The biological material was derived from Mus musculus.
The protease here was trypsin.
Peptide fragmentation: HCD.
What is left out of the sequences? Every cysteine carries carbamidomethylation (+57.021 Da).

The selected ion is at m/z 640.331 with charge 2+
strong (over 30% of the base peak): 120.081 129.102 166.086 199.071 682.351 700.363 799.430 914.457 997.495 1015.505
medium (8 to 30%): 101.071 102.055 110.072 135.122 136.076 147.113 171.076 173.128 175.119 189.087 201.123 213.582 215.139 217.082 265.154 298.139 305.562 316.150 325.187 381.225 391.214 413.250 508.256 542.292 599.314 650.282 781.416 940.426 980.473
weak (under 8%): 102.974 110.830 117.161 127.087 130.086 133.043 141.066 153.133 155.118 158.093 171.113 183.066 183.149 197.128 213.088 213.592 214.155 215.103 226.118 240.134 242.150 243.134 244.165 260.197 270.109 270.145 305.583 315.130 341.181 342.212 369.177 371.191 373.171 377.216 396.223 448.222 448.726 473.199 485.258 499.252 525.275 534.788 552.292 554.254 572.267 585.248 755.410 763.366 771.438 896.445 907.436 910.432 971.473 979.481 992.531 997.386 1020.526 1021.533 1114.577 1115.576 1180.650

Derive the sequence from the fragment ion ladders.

At charge 2+, a precursor m/z of 640.331 gives a neutral mass of 1278.647 Da.

Reading the b ions from the N-terminus, with a proton (1.007) as the start:
b(n) 342.212: +341.205 = an unread stretch
b(n) 413.250: +71.038 = A
b(n) 542.292: +129.042 = E
b(n) 599.314: +57.022 = G
b(n) 700.363: +101.049 = T
b(n) 799.430: +99.067 = V
b(n) 914.457: +115.027 = D
b(n) 1015.505: +101.048 = T
b(n) 1114.577: +99.072 = V
Interval from the last b ion to the full peptide (MH+ less H2O): 147.07 = F

So far the sequence reads <341.205>AEGTVDTVF, with masses in place of the unread parts.

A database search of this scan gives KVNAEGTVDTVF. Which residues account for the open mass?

341.205 Da is KVN, whose residues add up to 341.206.
The whole peptide comes to 1278.646 Da, against 1278.647 measured.

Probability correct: 0.99
What each peak is: Imm-E 102.055, Imm-F 120.081, y1 166.086, int TV-CO 173.128, int DT-CO 189.087, int DT-H2O 199.071, int TV 201.123, int VD 215.103, int DT 217.082, y2 265.154, int TVD-H2O 298.139, int NAE 315.130, int TVD 316.150, b3-NH3 325.187, b3 342.212, int GTVD 373.171, b8-H2O(2+) 391.214, b4-NH3 396.223, b4 413.250, b9-H2O(2+) 448.726, b10-H2O(2+) 499.252, b10(2+) 508.256, b5 542.292, b6 599.314, b7-H2O 682.351, b7 700.363, a8 771.438, b8-H2O 781.416, b8 799.430, b9-H2O 896.445, b9 914.457, b10-H2O 997.495, b10 1015.505, b11 1114.577, b11 13C 1115.576